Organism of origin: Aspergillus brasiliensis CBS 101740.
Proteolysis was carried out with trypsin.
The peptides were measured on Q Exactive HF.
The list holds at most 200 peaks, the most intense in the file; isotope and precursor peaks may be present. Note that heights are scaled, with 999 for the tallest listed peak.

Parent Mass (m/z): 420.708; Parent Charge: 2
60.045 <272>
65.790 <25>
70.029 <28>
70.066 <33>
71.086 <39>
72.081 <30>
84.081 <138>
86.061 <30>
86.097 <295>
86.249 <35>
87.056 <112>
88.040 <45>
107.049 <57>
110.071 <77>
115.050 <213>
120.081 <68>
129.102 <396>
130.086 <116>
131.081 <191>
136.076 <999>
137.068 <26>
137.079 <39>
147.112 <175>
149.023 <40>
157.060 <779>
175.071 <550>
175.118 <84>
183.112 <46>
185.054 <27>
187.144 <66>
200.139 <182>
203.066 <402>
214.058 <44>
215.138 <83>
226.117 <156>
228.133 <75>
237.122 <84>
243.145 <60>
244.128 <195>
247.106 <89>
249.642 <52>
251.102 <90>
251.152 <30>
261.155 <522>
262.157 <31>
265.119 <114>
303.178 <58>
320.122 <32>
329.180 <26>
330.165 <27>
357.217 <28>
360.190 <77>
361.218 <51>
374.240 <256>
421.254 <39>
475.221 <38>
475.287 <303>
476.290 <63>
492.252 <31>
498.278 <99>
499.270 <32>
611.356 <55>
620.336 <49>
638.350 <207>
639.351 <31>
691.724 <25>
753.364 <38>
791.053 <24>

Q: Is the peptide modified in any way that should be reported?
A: No, none.

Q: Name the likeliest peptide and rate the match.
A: SDYTLNK (high, 99%)

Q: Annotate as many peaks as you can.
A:
a1+	60.045
immonium K-NH3	84.081
immonium L/I	86.097
immonium N	87.056
immonium D	88.040
y1-H2O+	129.102
y1-NH3+	130.086
immonium Y	136.076
immonium Y iso1	137.079
y1+	147.112
a2+	175.071
b2-H2O+	185.054
internal TL-CO	187.144
internal LN-CO	200.139
b2+	203.066
internal TL	215.138
internal LN	228.133
internal YT-CO	237.122
y2-H2O+	243.145
y2-NH3+	244.128
internal YT-H2O	247.106
y2+	261.155
y2+ iso1	262.157
internal YT	265.119
internal TLN	329.180
y3-NH3+	357.217
y3+	374.240
y4+	475.287
y4+ iso1	476.290
y5-H2O+	620.336
y5+	638.350
y5+ iso1	639.351